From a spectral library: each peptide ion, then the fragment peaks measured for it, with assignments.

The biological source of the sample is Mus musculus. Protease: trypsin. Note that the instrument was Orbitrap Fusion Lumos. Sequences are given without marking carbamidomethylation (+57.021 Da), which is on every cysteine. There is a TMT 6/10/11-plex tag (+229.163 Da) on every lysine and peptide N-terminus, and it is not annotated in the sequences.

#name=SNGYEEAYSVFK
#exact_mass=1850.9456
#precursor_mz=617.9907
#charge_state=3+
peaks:
- 120.081;0.131 <F immonium>
- 124.087;0.144
- 136.076;1.000 <Y immonium>
- 159.113;0.098
- 173.150;0.032
- 176.160;0.030
- 207.113;0.046
- 223.108;0.029 <internal YS-CO>
- 230.170;0.443 <cleaved tag>
- 233.092;0.071 <internal YS-H2O>
- 241.082;0.100 <internal EE-H2O>
- 248.181;0.061
- 251.103;0.042 <internal YS>
- 259.093;0.089 <internal EE>
- 288.203;0.038
- 304.130;0.048
- 312.172;0.043
- 317.203;0.051 <b1>
- 326.169;0.028
- 376.276;0.584 <y1>
- 393.234;0.057
- 431.246;0.081 <b2>
- 442.248;0.087
- 470.759;0.060
- 488.267;0.365 <b3>
- 523.345;0.992 <y2>
- 622.413;0.185 <y3>
- 623.336;0.188 <a4>
- 651.331;0.438 <b4>
- 704.419;0.029
- 709.446;0.284 <y4>
- 732.414;0.111
- 752.378;0.095 <a5>
- 780.374;0.547 <b5>
- 872.509;0.071 <y5>
- 881.421;0.123 <a6>
- 909.416;0.516 <b6>
- 952.458;0.071 <a7>
- 980.453;0.279 <b7>
- 1212.538;0.067 <b9-H2O>
//
Confidence: almost certain

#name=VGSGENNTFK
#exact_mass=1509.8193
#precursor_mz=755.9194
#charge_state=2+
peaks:
- 173.150;0.046
- 175.119;0.049
- 186.153;0.039
- 188.160;0.062
- 230.171;1.000 <cleaved tag>
- 246.157;0.042
- 248.181;0.192
- 301.208;0.074
- 301.244;0.171 <a1>
- 329.239;0.149 <b1>
- 376.277;0.286 <y1>
- 386.261;0.078 <b2>
- 445.298;0.057 <a3>
- 473.294;0.056 <b3>
- 512.305;0.041 <b4-H2O>
- 523.345;0.125 <y2>
- 530.314;0.043 <b4>
- 613.352;0.037
- 624.394;0.082 <y3>
- 631.363;0.048 <a5>
- 659.359;0.097 <b5>
- 691.387;0.032
- 691.887;0.037
- 723.428;0.037
- 738.438;0.051 <y4>
- 773.400;0.072 <b6>
- 852.480;0.043 <y5>
- 887.444;0.096 <b7>
- 970.483;0.033 <b8-H2O>
- 988.492;0.058 <b8>
- 1038.544;0.050 <y7>
- 1153.568;0.038
- 1182.598;0.104 <y9>
- 1281.670;0.040
- 1336.681;0.071
- 1338.692;0.048
- 1352.706;0.089
- 1353.704;0.107
- 1355.713;0.077
- 1356.713;0.091
//
Confidence: almost certain

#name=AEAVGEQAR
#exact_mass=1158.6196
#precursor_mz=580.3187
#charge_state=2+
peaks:
- 158.093;0.357 <y1-NH3>
- 175.119;1.000 <y1>
- 187.072;0.182 <internal GE>
- 188.160;0.116
- 210.088;0.410
- 229.130;0.168 <y2-NH3>
- 230.171;0.847 <cleaved tag>
- 238.083;0.806
- 246.156;0.101 <y2>
- 273.213;0.212 <a1>
- 301.208;0.308 <b1>
- 309.120;0.453
- 315.130;0.111 <internal GEQ>
- 357.189;0.110 <y3-NH3>
- 374.215;0.341 <y3>
- 376.276;0.134
- 402.256;0.162 <a2>
- 430.250;0.473 <b2>
- 473.293;0.113 <a3>
- 501.288;0.728 <b3>
- 534.346;0.120
- 560.280;0.159 <y5>
- 572.361;0.124 <a4>
- 600.356;0.537 <b4>
- 657.378;0.543 <b5>
- 659.348;0.113 <y6>
- 730.385;0.474 <y7>
- 750.420;0.156
- 751.424;0.215
- 758.425;0.214 <a6>
- 786.420;0.612 <b6>
- 850.491;0.107
- 859.427;0.262 <y8>
- 914.479;0.203 <b7>
- 930.464;0.292
- 984.479;0.154
- 987.487;0.140
- 1001.501;0.485
- 1002.501;0.893
- 1005.510;0.576
//
Confidence: almost certain

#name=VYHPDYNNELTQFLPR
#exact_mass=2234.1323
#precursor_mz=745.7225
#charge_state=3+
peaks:
- 120.081;0.161 <F immonium>
- 136.076;0.244 <Y immonium>
- 175.119;0.213 <y1>
- 185.092;0.093 <internal PD-CO>
- 188.160;0.085
- 213.087;0.240 <internal PD>
- 217.134;0.081
- 230.114;0.059 <internal TQ>
- 230.171;1.000 <cleaved tag>
- 235.119;0.059 <internal HP>
- 248.181;0.592
- 255.146;0.157 <y2-NH3>
- 272.172;0.176 <y2>
- 301.187;0.077
- 301.244;0.188 <a1>
- 315.184;0.059 <b3(2+)>
- 315.260;0.083
- 329.239;0.464 <b1>
- 343.255;0.067
- 349.244;0.051
- 376.277;0.394
- 377.240;0.098
- 421.225;0.298 <b5(2+)>
- 463.309;0.074
- 464.309;0.082 <a2>
- 490.195;0.066 <internal PDYN>
- 492.303;0.731 <b2>
- 532.326;0.074 <y4>
- 601.368;0.303 <a3>
- 610.378;0.063
- 616.797;0.053 <b8(2+)>
- 629.363;0.373 <b3>
- 713.926;0.052
- 761.432;0.194 <y6>
- 767.432;0.076
- 768.433;0.089
- 800.475;0.104
- 874.516;0.096 <y7>
- 1003.562;0.059 <y8>
- 1117.600;0.074 <y9>
//
Confidence: almost certain

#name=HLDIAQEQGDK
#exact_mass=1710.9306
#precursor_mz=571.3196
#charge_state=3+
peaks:
- 173.150;0.022
- 176.160;0.022
- 183.077;0.023
- 200.103;0.044 <internal AQ>
- 201.124;0.025
- 212.103;0.023
- 230.171;0.314 <cleaved tag>
- 240.098;0.066 <internal QE-H2O>
- 241.082;0.059
- 258.109;0.036 <internal QE>
- 298.174;0.530 <b3(2+)>
- 329.690;0.061 <y4-H2O(2+)>
- 331.714;0.049
- 339.235;0.040 <a1>
- 340.719;0.140
- 354.716;0.133 <b4(2+)>
- 359.214;0.029
- 367.230;0.233 <b1>
- 376.276;0.397 <y1>
- 390.235;0.076 <b5(2+)>
- 472.297;0.024
- 480.314;0.090 <b2>
- 491.304;0.097 <y2>
- 548.325;0.405 <y3>
- 594.339;0.023
- 595.341;1.000 <b3>
- 658.373;0.026 <y4-H2O>
- 659.358;0.137 <y4-NH3>
- 676.384;0.134 <y4>
- 680.430;0.040 <a4>
- 708.426;0.264 <b4>
- 751.468;0.027 <a5>
- 770.389;0.031
- 779.463;0.231 <b5>
- 787.416;0.042 <y5-H2O>
- 796.489;0.021
- 805.427;0.091 <y5>
- 907.520;0.058 <b6>
- 916.459;0.038 <y6-NH3>
- 1036.564;0.021 <b7>
//
Confidence: almost certain